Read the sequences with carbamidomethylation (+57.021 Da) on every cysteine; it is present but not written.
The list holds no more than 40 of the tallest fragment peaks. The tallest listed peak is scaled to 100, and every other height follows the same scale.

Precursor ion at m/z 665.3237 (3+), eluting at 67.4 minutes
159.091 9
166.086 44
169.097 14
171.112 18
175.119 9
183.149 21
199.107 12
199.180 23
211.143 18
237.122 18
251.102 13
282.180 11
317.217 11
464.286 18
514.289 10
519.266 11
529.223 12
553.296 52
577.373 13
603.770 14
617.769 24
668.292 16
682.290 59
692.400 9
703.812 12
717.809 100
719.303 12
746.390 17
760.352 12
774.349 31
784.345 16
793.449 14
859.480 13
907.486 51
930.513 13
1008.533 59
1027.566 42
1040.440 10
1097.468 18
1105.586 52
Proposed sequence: KGETFSCMVGHEALPLAF 90%
Mods: only the fixed ones; Molecular formula: C89H136N22O26S2; Calculated monoisotopic mass: 1992.9438 Da; Share of listed intensity explained: 35%; Backbone bonds with an ion: 8 of 17; Neutral mass: 1992.949 Da; Cleavage: one end was not made by the enzyme; Residues whose order the peaks leave open: K1-V9, P15-L16
Peak assignments:
mz,ion
166.086,y1
169.097,b2-NH3
237.122,y2
282.180,int(ALP)
617.769,b11²⁺
682.290,b12²⁺
717.809,b13²⁺
774.349,b14²⁺
1040.440,b9
1097.468,b10

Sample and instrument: Material from Homo sapiens was analysed. Recorded for this sample: material: saliva. Cleaved with trypsin. How were the spectra acquired? On Q Exactive, using HCD.